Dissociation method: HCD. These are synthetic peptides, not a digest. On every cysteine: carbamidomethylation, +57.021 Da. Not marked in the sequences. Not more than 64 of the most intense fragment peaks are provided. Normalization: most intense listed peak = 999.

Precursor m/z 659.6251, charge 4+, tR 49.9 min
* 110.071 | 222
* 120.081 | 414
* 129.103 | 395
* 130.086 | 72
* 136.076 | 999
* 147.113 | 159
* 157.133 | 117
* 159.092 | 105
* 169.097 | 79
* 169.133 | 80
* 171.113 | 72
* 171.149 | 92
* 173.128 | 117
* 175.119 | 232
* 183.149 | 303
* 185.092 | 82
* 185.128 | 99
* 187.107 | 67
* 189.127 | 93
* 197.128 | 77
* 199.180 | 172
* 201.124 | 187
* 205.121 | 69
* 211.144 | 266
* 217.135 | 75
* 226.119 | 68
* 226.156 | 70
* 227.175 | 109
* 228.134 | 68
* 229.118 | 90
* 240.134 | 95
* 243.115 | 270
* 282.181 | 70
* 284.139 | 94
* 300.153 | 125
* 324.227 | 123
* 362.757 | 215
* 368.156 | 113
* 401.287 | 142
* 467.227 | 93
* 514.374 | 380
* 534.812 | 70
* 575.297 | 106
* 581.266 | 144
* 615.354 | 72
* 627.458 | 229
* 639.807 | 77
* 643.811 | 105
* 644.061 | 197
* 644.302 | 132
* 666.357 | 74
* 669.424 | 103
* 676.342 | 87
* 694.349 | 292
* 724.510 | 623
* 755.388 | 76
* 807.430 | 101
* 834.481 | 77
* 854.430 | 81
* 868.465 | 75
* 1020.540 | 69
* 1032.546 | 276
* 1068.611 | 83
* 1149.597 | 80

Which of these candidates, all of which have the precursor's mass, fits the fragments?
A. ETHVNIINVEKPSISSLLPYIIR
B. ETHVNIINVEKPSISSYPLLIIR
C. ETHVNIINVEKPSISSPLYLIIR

B, i.e. ETHVNIINVEKPSISSYPLLIIR. How many b and y ions match? 10 for A, 14 for B and 11 for C.

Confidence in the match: very high
What each peak is: 110.071 imm H | 136.076 imm Y | 173.128 int. SI-CO | 175.119 y1 | 183.149 int. PL-CO | 185.092 int. PS | 199.180 int. II-CO | 201.124 int. SI | 211.144 int. PL | 226.156 int. KP | 227.175 int. II | 228.134 int. NI | 229.118 int. VE | 324.227 int. PLL | 362.757 y6^2 | 368.156 b3 | 401.287 y3 | 467.227 b4 | 514.374 y4 | 575.297 b10^2 | 581.266 b5 | 627.458 y5 | 666.357 a6 | 676.342 b6-H2O | 694.349 b6 | 724.510 y6 | 807.430 b7 | 1020.540 b9 | 1149.597 b10